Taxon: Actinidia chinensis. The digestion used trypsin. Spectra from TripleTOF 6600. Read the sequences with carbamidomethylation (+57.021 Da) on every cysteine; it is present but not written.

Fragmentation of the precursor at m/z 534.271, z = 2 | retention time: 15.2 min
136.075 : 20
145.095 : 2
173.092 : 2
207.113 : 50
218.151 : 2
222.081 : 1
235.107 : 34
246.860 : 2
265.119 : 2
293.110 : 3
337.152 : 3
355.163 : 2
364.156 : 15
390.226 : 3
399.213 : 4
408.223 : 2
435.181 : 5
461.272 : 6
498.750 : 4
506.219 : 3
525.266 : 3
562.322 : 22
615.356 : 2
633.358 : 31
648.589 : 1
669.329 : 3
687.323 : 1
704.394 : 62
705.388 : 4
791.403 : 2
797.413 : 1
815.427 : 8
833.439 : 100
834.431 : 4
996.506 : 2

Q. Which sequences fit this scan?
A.
1) AYEAATATAAK | 99%

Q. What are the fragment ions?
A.
136.08,Imm-Y
173.09,int. AT
207.11,a2
218.15,y2
235.11,b2
364.16,b3
408.22,y9-18^2
435.18,b4
461.27,y5
498.75,y10^2
506.22,b5
525.27,p-18^2
562.32,y6
615.36,y7-18
633.36,y7
704.39,y8
815.43,y9-18
833.44,y9
996.51,y10